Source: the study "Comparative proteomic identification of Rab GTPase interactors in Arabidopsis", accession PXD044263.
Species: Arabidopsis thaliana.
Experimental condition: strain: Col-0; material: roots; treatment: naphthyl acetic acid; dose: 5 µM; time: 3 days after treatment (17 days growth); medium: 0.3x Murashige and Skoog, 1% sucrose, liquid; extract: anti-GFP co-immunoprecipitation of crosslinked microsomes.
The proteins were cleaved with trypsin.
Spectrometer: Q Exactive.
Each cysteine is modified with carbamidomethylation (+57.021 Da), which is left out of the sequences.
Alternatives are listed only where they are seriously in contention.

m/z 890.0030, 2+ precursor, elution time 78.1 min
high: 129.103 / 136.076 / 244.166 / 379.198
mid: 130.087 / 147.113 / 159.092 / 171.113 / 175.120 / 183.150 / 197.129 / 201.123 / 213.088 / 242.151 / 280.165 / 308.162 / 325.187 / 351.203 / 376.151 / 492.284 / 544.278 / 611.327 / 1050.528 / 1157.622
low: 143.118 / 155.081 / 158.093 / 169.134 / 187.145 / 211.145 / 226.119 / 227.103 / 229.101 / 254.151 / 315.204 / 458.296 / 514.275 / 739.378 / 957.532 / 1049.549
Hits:
1. QPVALIAEAAAASASLAPK: 0.90
Mods: none; Formula: C79H135N21O25; Precursor neutral mass: 1777.991 Da
Peak annotations: 147.113 [y(1)]; 244.166 [y(2)]; 315.204 [y(3)]; 957.532 [y(11)]; 1157.622 [y(13)]; 226.119 [b(2)]; 325.187 [b(3)]; 129.103 [y(1)-H2O]; 130.087 [y(1)-NH3]; 308.162 [b(3)-NH3]; 379.198 [b(4)-NH3]; 492.284 [b(5)-NH3]